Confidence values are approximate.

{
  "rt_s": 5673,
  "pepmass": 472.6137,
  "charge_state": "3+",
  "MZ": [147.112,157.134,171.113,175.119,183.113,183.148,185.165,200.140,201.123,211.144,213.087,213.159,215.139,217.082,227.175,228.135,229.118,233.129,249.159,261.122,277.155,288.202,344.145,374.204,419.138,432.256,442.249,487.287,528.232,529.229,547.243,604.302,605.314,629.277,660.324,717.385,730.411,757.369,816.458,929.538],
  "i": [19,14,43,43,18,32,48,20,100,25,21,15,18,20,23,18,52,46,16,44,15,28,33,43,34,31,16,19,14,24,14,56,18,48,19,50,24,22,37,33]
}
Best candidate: IPYLLVIGDKER 0.99
Mods: none
Elemental formula: C66H110N16O18
Calculated mass: 1414.8184 Da
Share of listed intensity explained: 30%
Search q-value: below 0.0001
Protein: Threonine--tRNA ligase (thrS, Q1LP80)
Location: 617-628
Species: Cupriavidus metallidurans
Measured neutral mass: 1414.819 Da
Order not fixed by the main ion series: I1-P2, G8-D9, K10-E11
Fragment matches:
175.119 → y(1)
432.256 → y(3)
604.302 → y(5)
717.385 → y(6)
816.458 → y(7)
929.538 → y(8)
211.144 → b(2)
374.204 → b(3)
487.287 → b(4)
183.148 → a(2)

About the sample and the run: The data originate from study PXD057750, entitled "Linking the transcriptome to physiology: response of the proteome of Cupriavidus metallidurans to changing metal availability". Organism of origin: Cupriavidus metallidurans CH34. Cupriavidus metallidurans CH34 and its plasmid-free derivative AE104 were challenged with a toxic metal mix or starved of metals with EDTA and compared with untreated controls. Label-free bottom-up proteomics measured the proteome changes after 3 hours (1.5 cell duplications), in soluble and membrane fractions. The sample: medium: Tris-buffered mineral salt medium with sodium gluconate. The peptides result from digestion with trypsin. The peptide ions were fragmented by HCD; the mass spectrometer was Orbitrap Exploris 480.